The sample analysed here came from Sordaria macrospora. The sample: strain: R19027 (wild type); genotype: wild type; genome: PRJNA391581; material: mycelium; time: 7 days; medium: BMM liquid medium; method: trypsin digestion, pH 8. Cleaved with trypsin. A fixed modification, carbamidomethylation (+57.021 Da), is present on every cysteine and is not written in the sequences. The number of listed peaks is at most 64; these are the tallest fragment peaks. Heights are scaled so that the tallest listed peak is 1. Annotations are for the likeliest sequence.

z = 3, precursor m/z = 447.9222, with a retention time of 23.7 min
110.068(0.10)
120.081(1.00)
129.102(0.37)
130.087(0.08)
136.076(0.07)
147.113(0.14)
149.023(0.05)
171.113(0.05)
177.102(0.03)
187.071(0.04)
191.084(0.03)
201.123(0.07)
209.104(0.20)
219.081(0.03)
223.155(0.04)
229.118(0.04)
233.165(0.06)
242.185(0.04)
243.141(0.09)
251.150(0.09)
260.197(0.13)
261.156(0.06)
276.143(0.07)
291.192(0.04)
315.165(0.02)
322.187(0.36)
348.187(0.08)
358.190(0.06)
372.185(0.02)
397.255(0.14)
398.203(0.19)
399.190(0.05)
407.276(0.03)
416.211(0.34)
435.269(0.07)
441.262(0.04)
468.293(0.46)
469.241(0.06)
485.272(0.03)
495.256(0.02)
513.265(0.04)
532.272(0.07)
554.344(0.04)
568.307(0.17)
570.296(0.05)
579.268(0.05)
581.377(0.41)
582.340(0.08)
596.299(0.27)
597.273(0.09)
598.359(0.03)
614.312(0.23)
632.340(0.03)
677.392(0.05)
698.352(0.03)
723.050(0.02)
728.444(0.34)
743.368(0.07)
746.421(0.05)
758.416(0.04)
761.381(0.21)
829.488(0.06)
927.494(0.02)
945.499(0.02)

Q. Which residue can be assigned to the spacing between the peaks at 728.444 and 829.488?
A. Taking the difference yields 101.044, in agreement with threonine (T), residue mass 101.048.

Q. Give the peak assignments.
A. 120.081 -> imm(F) | 129.102 -> y1-H2O | 130.087 -> y1-NH3 | 147.113 -> y1 | 187.071 -> GE internal | 209.104 -> AH internal | 223.155 -> HI-CO internal | 242.185 -> y2-H2O | 251.150 -> HI internal | 260.197 -> y2 | 291.192 -> y5²⁺ | 315.165 -> b3 | 322.187 -> IAH internal | 372.185 -> b7-H2O²⁺ | 397.255 -> y3 | 398.203 -> b4-H2O | 399.190 -> b4-NH3 | 416.211 -> b4 | 435.269 -> IAHI internal | 468.293 -> y4 | 485.272 -> a5 | 495.256 -> b5-H2O | 513.265 -> b5 | 581.377 -> y5 | 596.299 -> b6-H2O | 614.312 -> b6 | 728.444 -> y6 | 743.368 -> b7-H2O | 761.381 -> b7 | 829.488 -> y7 | 927.494 -> b9-H2O | 945.499 -> b9

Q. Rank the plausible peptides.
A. KGETPTFIAHIK
Confidence in the match: high, 99%